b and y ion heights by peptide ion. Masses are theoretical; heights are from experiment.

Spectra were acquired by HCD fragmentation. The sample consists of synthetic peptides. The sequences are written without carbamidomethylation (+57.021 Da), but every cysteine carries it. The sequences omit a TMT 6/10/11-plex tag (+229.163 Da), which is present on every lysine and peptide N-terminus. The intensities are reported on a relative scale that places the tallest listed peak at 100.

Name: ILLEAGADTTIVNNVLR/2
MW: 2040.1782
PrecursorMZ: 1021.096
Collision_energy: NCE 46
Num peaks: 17
175.119 40 y1
288.203 7 y2
343.254 100 b1
387.271 4 y3
456.338 61 b2
501.314 5 y4
569.422 26 b3
615.357 4 y5
698.465 34 b4
714.426 3 y6
769.502 11 b5
826.524 15 b6
827.510 5 y7
897.561 5 b7
928.557 2 y8
1029.605 6 y9
1113.635 1 b9

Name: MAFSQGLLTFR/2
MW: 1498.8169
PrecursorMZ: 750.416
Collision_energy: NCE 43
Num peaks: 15
175.119 100 y1
322.187 21 y2
361.211 88 b1
423.235 15 y3
432.248 67 b2
536.319 9 y4
579.316 41 b3
666.348 23 b4
706.425 8 y6
794.407 17 b5
851.428 56 b6
921.515 9 y8
964.512 11 b7
1139.621 5 y10
1325.713 5 b10

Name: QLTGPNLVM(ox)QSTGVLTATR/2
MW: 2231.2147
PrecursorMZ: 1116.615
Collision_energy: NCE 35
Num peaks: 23
175.119 22 y1
276.167 4 y2
347.204 12 y3
358.229 100 b1
448.251 9 y4
471.313 63 b2
561.336 9 y5
572.361 53 b3
629.382 31 b4
660.404 3 y6
717.425 18 y7
726.435 1 b5
818.473 12 y8
840.478 22 b6
905.505 12 y9
953.562 28 b7
1033.564 13 y10
1052.630 32 b8
1180.599 4 y11
1199.666 3 b9
1603.847 3 y15
1660.869 4 y16
1761.916 3 y17

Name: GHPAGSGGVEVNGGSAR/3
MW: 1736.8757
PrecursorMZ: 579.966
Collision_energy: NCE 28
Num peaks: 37
175.119 4 y1
212.629 4 b2²⁺
246.156 2 y2
261.155 10 b3²⁺
281.141 2 y6²⁺
287.192 2 b1
296.674 40 b4²⁺
325.185 27 b5²⁺
330.675 2 y7²⁺
333.188 2 y3
368.701 25 b6²⁺
390.210 6 y4
397.211 23 b7²⁺
424.251 100 b2
425.722 98 b8²⁺
444.730 2 y9²⁺
447.231 27 y5
475.256 58 b9²⁺
539.778 94 b10²⁺
561.274 69 y6
589.312 23 b11²⁺
592.340 8 b4
646.333 10 b12²⁺
657.823 40 y15²⁺
660.342 46 y7
736.394 6 b6
789.385 77 y8
793.415 4 b7
850.437 10 b8
888.453 12 y9
945.475 17 y10
949.505 6 b9
1002.496 19 y11
1078.548 4 b10
1089.528 10 y12
1146.550 33 y13
1217.587 2 y14

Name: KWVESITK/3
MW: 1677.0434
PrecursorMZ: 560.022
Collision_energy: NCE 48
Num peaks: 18
294.218 100 b1²⁺
376.276 73 y1
387.257 70 b2²⁺
436.792 40 b3²⁺
477.323 93 y2
501.313 75 b4²⁺
544.829 33 b5²⁺
587.428 45 b1
590.407 27 y3
601.371 6 b6²⁺
677.440 34 y4
773.507 15 b2
806.482 20 y5
872.576 10 b3
905.551 14 y6
1001.618 11 b4
1088.651 5 b5
1091.630 9 y7

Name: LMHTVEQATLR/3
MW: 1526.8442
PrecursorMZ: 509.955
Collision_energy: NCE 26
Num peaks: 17
175.119 18 y1
306.180 35 b3²⁺
343.254 6 b1
356.704 76 b4²⁺
389.251 6 y3
406.239 18 b5²⁺
460.288 24 y4
470.760 35 b6²⁺
474.295 24 b2
534.789 12 b7²⁺
570.308 6 b8²⁺
588.346 41 y5
611.354 29 b3
712.401 6 b4
717.389 100 y6
816.457 41 y7
917.505 18 y8

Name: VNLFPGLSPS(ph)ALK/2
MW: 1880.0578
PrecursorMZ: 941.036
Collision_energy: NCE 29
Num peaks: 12
329.239 18 b1
376.276 44 y1
443.282 12 b2
489.360 11 y2
556.366 38 b3
560.397 21 y3
703.434 100 b4
857.508 5 b6
911.480 5 y6
970.592 16 b7
1057.624 21 b8
1178.638 18 y9

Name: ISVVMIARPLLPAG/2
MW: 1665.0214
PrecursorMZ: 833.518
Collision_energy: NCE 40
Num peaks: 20
244.129 64 y3
343.254 69 b1
357.213 11 y4
430.286 72 b2
529.355 59 b3
550.347 19 b8²⁺
567.350 8 y6
598.873 4 b9²⁺
628.423 82 b4
655.415 14 b10²⁺
711.957 10 b11²⁺
759.464 100 b5
794.488 18 y8
872.548 31 b6
907.572 18 y9
943.585 16 b7
1038.613 28 y10
1137.681 38 y11
1236.750 21 y12
1323.782 78 y13

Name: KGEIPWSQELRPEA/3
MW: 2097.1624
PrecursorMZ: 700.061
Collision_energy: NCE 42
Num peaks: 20
219.098 2 y2
294.218 4 b1²⁺
316.150 16 y3
322.728 9 b2²⁺
387.250 100 b3²⁺
443.792 16 b4²⁺
472.251 4 y4
492.318 8 b5²⁺
585.336 17 y5
628.874 3 b7²⁺
644.450 4 b2
692.903 2 b8²⁺
714.378 4 y6
757.424 1 b9²⁺
773.492 25 b3
842.437 3 y7
886.576 6 b4
929.469 12 y8
1115.548 5 y9
1212.601 9 y10

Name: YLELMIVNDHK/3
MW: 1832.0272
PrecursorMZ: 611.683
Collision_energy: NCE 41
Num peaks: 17
257.171 17 y2²⁺
314.684 4 y3²⁺
371.706 6 y4²⁺
376.276 60 y1
393.234 17 b1
421.240 3 y5²⁺
506.318 17 b2
513.335 50 y2
628.362 10 y3
635.360 89 b3
742.405 17 y4
748.444 100 b4
841.473 10 y5
879.485 60 b5
954.557 3 y6
992.569 10 b6
1091.637 2 b7

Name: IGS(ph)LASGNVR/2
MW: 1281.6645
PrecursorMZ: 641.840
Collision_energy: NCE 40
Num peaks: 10
175.119 100 y1
274.187 11 y2
343.254 36 b1
388.230 4 y3
400.276 24 b2
445.252 11 y4
532.284 14 y5
603.321 15 y6
716.405 22 y7
751.395 5 b5

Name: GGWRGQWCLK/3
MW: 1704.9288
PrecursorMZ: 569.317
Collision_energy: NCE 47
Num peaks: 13
287.192 21 b1
343.700 11 b4²⁺
344.213 38 b2
376.276 100 y1
436.240 9 b6²⁺
489.360 63 y2
529.280 10 b7²⁺
530.292 35 b3
609.295 11 b8²⁺
649.390 48 y3
743.415 21 b5
835.470 14 y4
1020.550 7 y6

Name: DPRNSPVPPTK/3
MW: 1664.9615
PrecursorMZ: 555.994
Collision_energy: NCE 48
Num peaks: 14
287.692 8 y3²⁺
299.679 5 b3²⁺
336.218 5 y4²⁺
345.197 100 b1
356.701 2 b4²⁺
376.276 21 y1
400.217 3 b5²⁺
448.743 3 b6²⁺
477.323 16 y2
498.277 3 b7²⁺
546.804 1 b8²⁺
574.376 36 y3
661.393 11 y10²⁺
671.429 29 y4

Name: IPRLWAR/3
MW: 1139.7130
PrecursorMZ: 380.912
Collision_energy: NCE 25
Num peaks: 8
175.119 67 y1
246.156 33 y2
298.708 67 b3²⁺
343.254 100 b1
399.740 33 y6²⁺
432.235 100 y3
483.808 67 b6²⁺
545.319 67 y4